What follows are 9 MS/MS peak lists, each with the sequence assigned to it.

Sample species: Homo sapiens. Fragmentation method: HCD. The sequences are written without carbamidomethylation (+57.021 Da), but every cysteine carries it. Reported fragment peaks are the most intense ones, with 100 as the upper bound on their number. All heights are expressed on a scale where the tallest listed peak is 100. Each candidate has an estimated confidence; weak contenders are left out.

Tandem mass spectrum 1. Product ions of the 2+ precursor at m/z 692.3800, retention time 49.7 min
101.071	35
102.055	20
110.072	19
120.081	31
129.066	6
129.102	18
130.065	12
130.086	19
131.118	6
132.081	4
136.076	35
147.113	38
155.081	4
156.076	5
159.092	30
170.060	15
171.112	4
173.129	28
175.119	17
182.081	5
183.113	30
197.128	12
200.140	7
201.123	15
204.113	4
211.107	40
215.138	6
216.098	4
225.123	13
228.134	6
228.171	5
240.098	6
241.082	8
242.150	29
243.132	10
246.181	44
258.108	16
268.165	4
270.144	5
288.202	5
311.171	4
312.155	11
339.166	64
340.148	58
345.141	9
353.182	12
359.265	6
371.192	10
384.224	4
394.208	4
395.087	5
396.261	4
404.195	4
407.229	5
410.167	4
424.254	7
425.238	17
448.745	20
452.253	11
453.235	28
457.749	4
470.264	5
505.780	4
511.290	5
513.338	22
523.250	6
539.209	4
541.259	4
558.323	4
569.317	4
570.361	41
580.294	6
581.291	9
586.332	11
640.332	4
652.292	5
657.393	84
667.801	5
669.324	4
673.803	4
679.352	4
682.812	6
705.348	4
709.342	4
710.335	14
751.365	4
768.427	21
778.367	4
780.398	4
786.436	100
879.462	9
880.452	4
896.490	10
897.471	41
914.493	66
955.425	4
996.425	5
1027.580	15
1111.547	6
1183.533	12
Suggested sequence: QVQ(deam)LQESGPGLVK
Match probability: 95%
Alternative assignments: none in contention
Peak annotations: y1 147.113; y2 246.181; y3 359.265; y5 513.338; y6 570.361; y7 657.393; y8 786.436; y9 914.493; y9(2+) 457.749; y10 1027.580; b2 228.134; b4 470.264; y1-18 129.102; y1-17 130.086; y2-18 228.171; y8-18 768.427; y9-18 896.490; y9-17 897.471; y9-18(2+) 448.745; y10-17(2+) 505.780; b2-17 211.107; b3-18 339.166; b3-17 340.148; b4-18 452.253; b4-17 453.235; b5-17 581.291; b6-17 710.335; a1 101.071; a2 200.140; int(GP) 155.081; int(GL) 171.112; int(Q(deam)L-28) 215.138; int(QE-18) 240.098; int(LQ) 242.150; int(Q(deam)L) 243.132; int(QE) 258.108; int(PGL) 268.165; int(QES) 345.141; int(Q(deam)LQ) 371.192; Imm-E 102.055

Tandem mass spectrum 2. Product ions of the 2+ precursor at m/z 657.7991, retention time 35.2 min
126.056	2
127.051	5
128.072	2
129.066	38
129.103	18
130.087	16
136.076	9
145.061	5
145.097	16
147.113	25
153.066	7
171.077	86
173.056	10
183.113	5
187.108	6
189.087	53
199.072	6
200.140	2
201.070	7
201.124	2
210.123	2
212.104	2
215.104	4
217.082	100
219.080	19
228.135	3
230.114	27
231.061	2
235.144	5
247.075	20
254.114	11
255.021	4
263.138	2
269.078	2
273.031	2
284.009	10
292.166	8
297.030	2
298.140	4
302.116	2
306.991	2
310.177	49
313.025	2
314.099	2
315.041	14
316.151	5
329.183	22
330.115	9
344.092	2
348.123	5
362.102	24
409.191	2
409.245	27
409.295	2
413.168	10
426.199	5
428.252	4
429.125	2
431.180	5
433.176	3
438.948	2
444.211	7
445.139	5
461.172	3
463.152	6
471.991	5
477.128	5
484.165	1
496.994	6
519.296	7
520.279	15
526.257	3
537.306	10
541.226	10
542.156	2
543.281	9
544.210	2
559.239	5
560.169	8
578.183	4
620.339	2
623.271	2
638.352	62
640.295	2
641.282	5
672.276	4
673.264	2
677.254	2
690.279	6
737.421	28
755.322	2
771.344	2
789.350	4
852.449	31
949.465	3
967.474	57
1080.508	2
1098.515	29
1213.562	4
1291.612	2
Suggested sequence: TDMDDVTQVYK
Match probability: 99%
Alternative assignments: none in contention
Peak annotations: y1 147.113; y2 310.177; y3 409.245; y4 537.306; y5 638.352; y6 737.421; y7 852.449; y8 967.474; y9 1098.515; b2 217.082; b3 348.123; b4 463.152; b5 578.183; y1-18 129.103; y1-17 130.087; y2-18 292.166; y4-18 519.296; y4-17 520.279; y5-18 620.339; y8-18 949.465; y9-18 1080.508; b2-18 199.072; b3-18 330.115; b4-18 445.139; b5-18 560.169; a2 189.087; int(VT-18) 183.113; int(DV-28) 187.108; int(QV-28) 200.140; int(VT) 201.124; int(TQ-18) 212.104; int(DV) 215.104; int(DM-28) 219.080; int(QV) 228.135; int(TQ) 230.114; int(DD) 231.061; int(VY-28) 235.144; int(DM) 247.075; int(VY) 263.138; int(DVT-18) 298.140; int(DVT) 316.151; int(VTQ) 329.183; int(DMD) 362.102; int(VTQV) 428.252; int(DDVT) 431.180; int(DVTQ) 444.211; int(MDDV) 461.172; int(DMDD) 477.128; Imm-Y 136.076

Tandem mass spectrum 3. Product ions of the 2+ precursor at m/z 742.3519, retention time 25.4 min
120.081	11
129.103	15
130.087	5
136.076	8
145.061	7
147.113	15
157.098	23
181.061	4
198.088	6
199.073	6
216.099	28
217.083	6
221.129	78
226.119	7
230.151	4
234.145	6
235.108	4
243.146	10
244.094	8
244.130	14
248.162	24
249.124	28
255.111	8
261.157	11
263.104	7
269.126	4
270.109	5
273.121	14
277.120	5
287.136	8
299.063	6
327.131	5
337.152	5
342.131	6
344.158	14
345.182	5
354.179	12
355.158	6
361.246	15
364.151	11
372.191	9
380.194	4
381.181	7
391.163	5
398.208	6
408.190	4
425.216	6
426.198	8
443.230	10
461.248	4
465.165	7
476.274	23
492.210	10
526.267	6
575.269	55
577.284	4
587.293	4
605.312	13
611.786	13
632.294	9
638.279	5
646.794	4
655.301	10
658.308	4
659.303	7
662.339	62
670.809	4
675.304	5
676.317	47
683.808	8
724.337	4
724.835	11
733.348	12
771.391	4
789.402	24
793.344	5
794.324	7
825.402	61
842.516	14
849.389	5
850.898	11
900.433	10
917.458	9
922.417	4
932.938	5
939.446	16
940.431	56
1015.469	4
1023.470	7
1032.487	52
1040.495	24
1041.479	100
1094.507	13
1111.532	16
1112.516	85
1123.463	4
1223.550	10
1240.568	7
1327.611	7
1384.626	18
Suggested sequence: VGSQATN(deam)YGEDLTK
Match probability: 99%
Alternative assignments: none in contention
Peak annotations: y1 147.113; y2 248.162; y3 361.246; y4 476.274; y5 605.312; y6 662.339; y7 825.402; y8 940.431; y9 1041.479; y10 1112.516; y11 1240.568; y12 1327.611; y13 1384.626; b2 157.098; b3 244.130; b4 372.191; b5 443.230; b7 659.303; b11 1123.463; y1-17 130.087; y2-18 230.151; y8-18 922.417; y9-18 1023.470; y10-18 1094.507; y11-17 1223.550; y11-18(2+) 611.786; y12-18(2+) 655.301; y13-18(2+) 683.808; b3-18 226.119; b4-18 354.179; b5-18 425.216; b5-17 426.198; b6-18 526.267; a2 129.103; parent-18(2+) 733.348; int(GS) 145.061; int(SQ-18) 198.088; int(TN(deam)-18) 199.073; int(SQ) 216.099; int(TN(deam)) 217.083; int(GSQ-18) 255.111; int(SQA-18) 269.126; int(GSQ) 273.121; int(SQA) 287.136; int(GSQA) 344.158; int(N(deam)YGE) 465.165; Imm-Y 136.076

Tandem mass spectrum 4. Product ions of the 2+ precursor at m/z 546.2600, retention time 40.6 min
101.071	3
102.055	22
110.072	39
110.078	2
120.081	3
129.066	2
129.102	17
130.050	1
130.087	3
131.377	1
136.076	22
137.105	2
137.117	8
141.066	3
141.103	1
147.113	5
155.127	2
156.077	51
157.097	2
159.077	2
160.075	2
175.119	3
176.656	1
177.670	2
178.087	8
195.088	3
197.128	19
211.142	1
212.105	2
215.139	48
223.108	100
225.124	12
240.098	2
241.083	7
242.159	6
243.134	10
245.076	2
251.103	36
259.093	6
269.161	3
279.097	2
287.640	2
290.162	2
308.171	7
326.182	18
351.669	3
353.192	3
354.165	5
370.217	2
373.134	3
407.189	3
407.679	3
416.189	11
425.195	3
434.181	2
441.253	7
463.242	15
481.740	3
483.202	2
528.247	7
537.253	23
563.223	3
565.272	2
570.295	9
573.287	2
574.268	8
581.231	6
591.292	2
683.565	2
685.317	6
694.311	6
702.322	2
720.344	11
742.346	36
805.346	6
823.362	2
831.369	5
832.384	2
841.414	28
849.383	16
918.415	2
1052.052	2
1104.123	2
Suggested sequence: ELEEQHGIH
Match probability: 99%
Alternative assignments: none in contention
Peak annotations: y1 156.077; y2 269.161; y3 326.182; y4 463.242; y6 720.344; y7 849.383; y7(2+) 425.195; y8(2+) 481.740; b2 243.134; b7 823.362; y3-18 308.171; y5-17 574.268; y5-17(2+) 287.640; y6-18(2+) 351.669; y7-18 831.369; y7-18(2+) 416.189; b2-18 225.124; b3-18 354.165; b7-18 805.346; a1 102.055; a2 215.139; parent-18(2+) 537.253; int(HG) 195.088; int(EE-18) 241.083; int(EE) 259.093; Imm-Q 101.071; Imm-H 110.072

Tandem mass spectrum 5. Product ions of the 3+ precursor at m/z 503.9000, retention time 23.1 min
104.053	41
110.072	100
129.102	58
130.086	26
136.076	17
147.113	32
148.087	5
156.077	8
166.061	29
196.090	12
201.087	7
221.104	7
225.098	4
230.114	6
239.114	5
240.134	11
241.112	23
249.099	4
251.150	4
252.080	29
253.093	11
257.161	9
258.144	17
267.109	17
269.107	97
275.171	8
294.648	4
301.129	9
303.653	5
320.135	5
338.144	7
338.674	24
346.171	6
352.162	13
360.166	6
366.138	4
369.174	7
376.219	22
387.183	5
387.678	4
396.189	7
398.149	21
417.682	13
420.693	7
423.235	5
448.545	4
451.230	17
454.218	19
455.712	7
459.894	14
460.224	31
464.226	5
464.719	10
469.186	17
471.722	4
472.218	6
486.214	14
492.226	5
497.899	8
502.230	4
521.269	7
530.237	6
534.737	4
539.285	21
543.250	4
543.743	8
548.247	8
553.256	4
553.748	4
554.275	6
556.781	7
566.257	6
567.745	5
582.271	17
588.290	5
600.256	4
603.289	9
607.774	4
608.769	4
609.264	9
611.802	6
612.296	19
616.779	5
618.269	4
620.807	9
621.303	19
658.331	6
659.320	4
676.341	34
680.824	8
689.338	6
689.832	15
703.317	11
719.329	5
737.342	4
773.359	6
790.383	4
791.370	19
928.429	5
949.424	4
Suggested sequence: MHEALHN(deam)HYTQK
Match probability: 99%
Alternative assignments: none in contention
Peak annotations: y1 147.113; y2 275.171; y3 376.219; y4 539.285; y5 676.341; y5(2+) 338.674; y6 791.370; y6(2+) 396.189; y7 928.429; y7(2+) 464.719; y9(2+) 556.781; y10(2+) 621.303; y11(2+) 689.832; y11(3+) 460.224; b2 269.107; b3 398.149; b4 469.186; b5 582.271; b6 719.329; b6(2+) 360.166; b7(2+) 417.682; b8(2+) 486.214; b9(2+) 567.745; b10(2+) 618.269; y1-18 129.102; y1-17 130.086; y2-18 257.161; y2-17 258.144; y4-18 521.269; y5-18 658.331; y5-17 659.320; y6-18 773.359; y6-18(2+) 387.183; y6-17(2+) 387.678; y7-18(2+) 455.712; y10-18(2+) 612.296; y11-18(2+) 680.824; b10-18(2+) 609.264; a2 241.112; a5 554.275; parent-18(3+) 497.899; int(EA) 201.087; int(HN(deam)-28) 225.098; int(TQ) 230.114; int(HE-28) 239.114; int(HE-18) 249.099; int(LH) 251.150; int(HN(deam)) 253.093; int(HE) 267.109; int(HY) 301.129; int(HEA-18) 320.135; int(HEA) 338.144; int(HEAL) 451.230; int(HYTQ) 530.237; Imm-M 104.053; Imm-H 110.072; Imm-Y 136.076

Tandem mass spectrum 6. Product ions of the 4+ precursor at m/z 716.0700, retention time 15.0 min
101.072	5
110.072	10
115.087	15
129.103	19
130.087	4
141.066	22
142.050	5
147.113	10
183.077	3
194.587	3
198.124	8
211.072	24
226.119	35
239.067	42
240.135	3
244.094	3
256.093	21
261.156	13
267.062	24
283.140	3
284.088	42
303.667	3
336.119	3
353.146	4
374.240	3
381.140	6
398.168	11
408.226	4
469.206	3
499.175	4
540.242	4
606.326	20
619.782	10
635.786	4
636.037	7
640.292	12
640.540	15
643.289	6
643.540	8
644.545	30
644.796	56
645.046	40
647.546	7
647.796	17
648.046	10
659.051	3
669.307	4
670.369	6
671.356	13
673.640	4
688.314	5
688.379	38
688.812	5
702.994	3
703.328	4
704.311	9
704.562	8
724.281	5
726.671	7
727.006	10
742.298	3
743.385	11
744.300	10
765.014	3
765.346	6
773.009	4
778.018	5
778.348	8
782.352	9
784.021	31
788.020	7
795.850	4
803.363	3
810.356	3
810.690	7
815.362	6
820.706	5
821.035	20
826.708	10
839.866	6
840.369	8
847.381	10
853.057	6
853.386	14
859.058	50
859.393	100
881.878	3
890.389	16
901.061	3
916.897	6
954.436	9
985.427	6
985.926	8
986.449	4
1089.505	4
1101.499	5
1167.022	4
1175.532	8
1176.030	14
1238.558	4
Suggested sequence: (ac)-EDPQGDAAQKTDTSHHDQDHPTFNK
Match probability: 99%
Alternative assignments: none in contention
Peak annotations: y1 147.113; y2 261.156; y3 408.226; y5 606.326; y5(2+) 303.667; y6 743.385; y9 1101.499; y10 1238.558; y10(2+) 619.782; y11(2+) 688.314; y13(2+) 782.352; y14(2+) 839.866; y15(2+) 890.389; y16(2+) 954.436; y18(3+) 702.994; y19(2+) 1089.505; y19(3+) 726.671; y20(3+) 765.014; y21(2+) 1175.532; y21(3+) 784.021; y22(3+) 826.708; y23(3+) 859.058; y23(4+) 644.545; y1-18 129.103; y1-17 130.087; y15-17(2+) 881.878; y21-17(2+) 1167.022; int(GDA) 244.094; int(PQG) 283.140; int(DPQG) 398.168; int(PQGDA) 469.206; int(PQGDAA) 540.242; Imm-Q 101.072; Imm-H 110.072; y23(4+) isotope 644.796; y23(4+) 2nd isotope 645.046; y11(2+) isotope 688.812; y18(3+) isotope 703.328; y19(3+) isotope 727.006; y20(3+) isotope 765.346; y14(2+) isotope 840.369; y23(3+) isotope 859.393; y21(2+) isotope 1176.030

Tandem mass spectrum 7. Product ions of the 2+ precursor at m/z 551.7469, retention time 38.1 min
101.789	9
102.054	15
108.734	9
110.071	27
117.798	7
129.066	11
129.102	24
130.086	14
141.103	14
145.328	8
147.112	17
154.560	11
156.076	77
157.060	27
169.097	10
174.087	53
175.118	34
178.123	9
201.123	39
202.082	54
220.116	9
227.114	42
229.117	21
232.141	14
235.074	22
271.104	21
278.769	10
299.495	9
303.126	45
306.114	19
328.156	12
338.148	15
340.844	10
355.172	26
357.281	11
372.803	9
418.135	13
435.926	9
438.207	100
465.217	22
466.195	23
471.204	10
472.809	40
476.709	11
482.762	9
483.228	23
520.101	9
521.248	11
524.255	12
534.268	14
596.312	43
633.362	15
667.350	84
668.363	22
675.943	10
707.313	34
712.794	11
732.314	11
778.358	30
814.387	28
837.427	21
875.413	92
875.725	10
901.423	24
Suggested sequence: NSSM(ox)ALQQAH
Match probability: 90%
Alternative assignments: none in contention
Peak annotations: y1 156.076; y2 227.114; y3 355.172; y4 483.228; y5 596.312; y6 667.350; y7 814.387; y8 901.423; b2 202.082; y3-17 338.148; y4-18 465.217; b3-18 271.104; b4-18 418.135; a2 174.087; int(SM(ox)A) 306.114; Imm-H 110.071

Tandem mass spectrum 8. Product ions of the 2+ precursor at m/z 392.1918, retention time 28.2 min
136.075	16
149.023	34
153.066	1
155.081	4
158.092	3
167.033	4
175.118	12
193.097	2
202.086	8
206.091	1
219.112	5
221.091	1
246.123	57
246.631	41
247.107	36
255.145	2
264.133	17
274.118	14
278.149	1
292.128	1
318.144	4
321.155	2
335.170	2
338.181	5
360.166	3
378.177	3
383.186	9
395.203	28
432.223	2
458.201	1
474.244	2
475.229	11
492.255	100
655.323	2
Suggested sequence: QYPGYR
Match probability: 99%
Alternative assignments: none in contention
Peak annotations: y1 175.118; y2 338.181; y3 395.203; y4 492.255; y4(2+) 246.631; y5 655.323; b2 292.128; y1-17 158.092; y2-17 321.155; y3-17 378.177; y4-18 474.244; y4-17 475.229; b2-18 274.118; a2 264.133; parent-18(2+) 383.186; int(PG) 155.081; int(GY-28) 193.097; int(GY) 221.091; int(YPG) 318.144; Imm-Y 136.075

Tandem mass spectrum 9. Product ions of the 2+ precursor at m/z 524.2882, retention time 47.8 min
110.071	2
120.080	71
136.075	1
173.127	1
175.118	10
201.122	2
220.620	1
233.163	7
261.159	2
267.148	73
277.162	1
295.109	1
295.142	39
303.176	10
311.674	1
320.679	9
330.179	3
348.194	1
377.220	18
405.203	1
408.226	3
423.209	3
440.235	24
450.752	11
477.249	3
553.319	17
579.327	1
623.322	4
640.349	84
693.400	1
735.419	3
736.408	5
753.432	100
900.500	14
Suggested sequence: FFLSLHQR
Match probability: 99%
Alternative assignments: none in contention
Peak annotations: y1 175.118; y2 303.176; y3 440.235; y4 553.319; y4(2+) 277.162; y5 640.349; y5(2+) 320.679; y6 753.432; y6(2+) 377.220; y7 900.500; y7(2+) 450.752; b2 295.142; b3 408.226; y3-17 423.209; y5-17 623.322; y5-18(2+) 311.674; y6-18 735.419; y6-17 736.408; b4-18 477.249; a2 267.148; int(LS-28) 173.127; int(LS) 201.122; int(FL-28) 233.163; int(FL) 261.159; Imm-H 110.071; Imm-F 120.080